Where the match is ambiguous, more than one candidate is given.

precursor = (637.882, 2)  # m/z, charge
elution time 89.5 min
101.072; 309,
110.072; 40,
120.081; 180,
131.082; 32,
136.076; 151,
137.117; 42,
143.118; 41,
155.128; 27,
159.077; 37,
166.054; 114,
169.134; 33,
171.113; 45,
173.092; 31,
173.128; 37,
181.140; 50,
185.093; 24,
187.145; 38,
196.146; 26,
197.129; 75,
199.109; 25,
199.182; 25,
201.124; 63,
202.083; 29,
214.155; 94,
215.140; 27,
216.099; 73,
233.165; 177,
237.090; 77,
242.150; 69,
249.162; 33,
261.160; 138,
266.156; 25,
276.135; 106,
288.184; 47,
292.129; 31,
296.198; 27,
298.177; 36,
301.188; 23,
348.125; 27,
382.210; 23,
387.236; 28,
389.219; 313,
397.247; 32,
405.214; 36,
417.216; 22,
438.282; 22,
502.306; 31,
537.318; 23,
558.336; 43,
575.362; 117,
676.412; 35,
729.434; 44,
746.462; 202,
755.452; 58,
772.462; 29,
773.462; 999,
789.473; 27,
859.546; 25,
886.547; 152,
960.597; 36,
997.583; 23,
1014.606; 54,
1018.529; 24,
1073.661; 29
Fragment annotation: 181.140: y1 +R(+6) | 575.362: y5 | 288.184: y5++ | 676.412: y6 +T | 773.462: y7 +P | 387.236: y7++ | 886.547: y8 +L | 1014.606: y9 +Q | 261.160: b2 +LF | 389.219: b3 +Q | 502.306: b4 +L | 558.336: y5-NH3 | 755.452: y7-H2O | 997.583: y9-NH3 | 233.165: a2 | 171.113: internal PT-CO | 173.128: internal LS-CO | 199.109: internal PT | 201.124: internal LS | 214.155: internal QL-CO | 242.150: internal QL | 276.135: internal FQ | 298.177: internal PLS | 101.072: Imm-Q | 120.081: Imm-F
Match: LFQLPTPPLSR(+6) [confident, 99%]
Mods: a heavy SILAC label on R11
Formula: C54[13C]6H97N15O15
Matched intensity: 66%
Backbone bonds with an ion: 6 of 10
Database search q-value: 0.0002
Protein match: Choline/ethanolaminephosphotransferase 1 (CEPT1, Q9Y6K0)
Residues: 35-45
Species: Homo sapiens
Observed mass: 1273.749 Da
Stretches of unproven order: L1-F2, P7-S10

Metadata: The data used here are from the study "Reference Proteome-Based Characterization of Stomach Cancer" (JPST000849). Biological source: Homo sapiens. Sample details: strain: SNU-1; material: cells; health: stomach cancer; fraction: fraction 7. Protein digestion was performed with trypsin. How were the spectra acquired? On Q Exactive, using HCD.